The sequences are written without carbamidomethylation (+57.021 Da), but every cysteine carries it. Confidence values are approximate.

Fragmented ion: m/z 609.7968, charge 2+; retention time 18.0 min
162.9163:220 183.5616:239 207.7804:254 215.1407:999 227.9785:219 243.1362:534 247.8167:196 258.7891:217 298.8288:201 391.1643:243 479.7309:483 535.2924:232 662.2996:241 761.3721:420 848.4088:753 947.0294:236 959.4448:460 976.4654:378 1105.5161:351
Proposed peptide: LEQSVQEEEK [confident, 99%]
Formula: C50H83N13O22; Calculated monoisotopic mass: 1217.5776 Da; Backbone bonds with an ion: 5 of 9; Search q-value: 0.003; Protein: Exocyst complex component 5 (LOC113498617, A0A7E5W1L0); Residues whose order the peaks leave open: Q6-K10
Fragment assignments: 215.1407 a(2), 243.1362 b(2), 479.7309 y(8)-H2O^2+, 662.2996 y(5), 761.3721 y(6), 848.4088 y(7), 959.4448 y(8)-NH3, 976.4654 y(8), 1105.5161 y(9)

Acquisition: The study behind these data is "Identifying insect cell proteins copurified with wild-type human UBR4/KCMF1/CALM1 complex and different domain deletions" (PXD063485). Material from Trichoplusia ni was analysed. Conditions of this sample: strain: High Five cells; material: purified recombinant human UBR4/KCMF1/CALM1 complex with copurified insect proteins; extract: HisTrap affinity and size-exclusion purification. The proteins underwent trypsin digestion. Fragment spectra were generated by HCD and measured on Orbitrap Exploris 480.